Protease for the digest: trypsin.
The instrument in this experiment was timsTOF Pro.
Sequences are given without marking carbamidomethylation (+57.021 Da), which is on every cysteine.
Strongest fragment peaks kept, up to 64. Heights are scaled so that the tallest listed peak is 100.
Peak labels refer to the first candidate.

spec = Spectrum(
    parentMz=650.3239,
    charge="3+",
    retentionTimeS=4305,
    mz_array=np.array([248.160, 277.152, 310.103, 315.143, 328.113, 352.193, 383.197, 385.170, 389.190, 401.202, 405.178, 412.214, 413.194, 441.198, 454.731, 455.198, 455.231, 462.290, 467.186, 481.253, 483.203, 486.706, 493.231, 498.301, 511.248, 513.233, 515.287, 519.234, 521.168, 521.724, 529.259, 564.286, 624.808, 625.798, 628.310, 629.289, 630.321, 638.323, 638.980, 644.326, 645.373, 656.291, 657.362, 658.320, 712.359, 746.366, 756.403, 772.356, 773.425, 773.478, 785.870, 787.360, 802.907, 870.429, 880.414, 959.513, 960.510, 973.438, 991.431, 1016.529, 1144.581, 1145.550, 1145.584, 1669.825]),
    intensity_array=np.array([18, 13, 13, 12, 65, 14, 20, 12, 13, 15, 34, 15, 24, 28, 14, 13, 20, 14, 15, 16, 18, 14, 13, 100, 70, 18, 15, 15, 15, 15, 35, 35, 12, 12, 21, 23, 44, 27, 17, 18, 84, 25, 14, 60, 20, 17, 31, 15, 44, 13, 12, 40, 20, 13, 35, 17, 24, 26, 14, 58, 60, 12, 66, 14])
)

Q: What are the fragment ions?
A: y2 (248.160), y4 (498.301), y5 (645.373), y6 (773.425), y7 (959.513), y8 (1016.529), y9 (1144.581), y12²⁺ (746.366), y13²⁺ (802.907), b5 (529.259), y6-NH3 (756.403), y9-NH3²⁺ (564.286), y10-H2O²⁺ (628.310), b3-NH3 (328.113), b4-NH3 (441.198), b5-H2O (511.248), b6-H2O (658.320), b7-H2O (787.360), b9-NH3 (973.438), precursor-H2O³⁺ (644.326), int. WQ (315.143), int. HLT (352.193), int. TDLA (401.202), int. FEQ (405.178), int. QFH (413.194), int. GWQF (519.234), y9+i (1145.584)

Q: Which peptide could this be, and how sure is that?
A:
1. QTDLAFEQGWQFHLTK [almost certain]

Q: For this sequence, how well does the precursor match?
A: Error +1.0 ppm vs. calculated m/z 650.3232.

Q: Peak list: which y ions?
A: y2, y4, y5, y6, y7, y8, y9, y12 and y13.

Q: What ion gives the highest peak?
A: The m/z 498.301 peak is y4, meaning the last 4 residues (HLTK), charge 1+.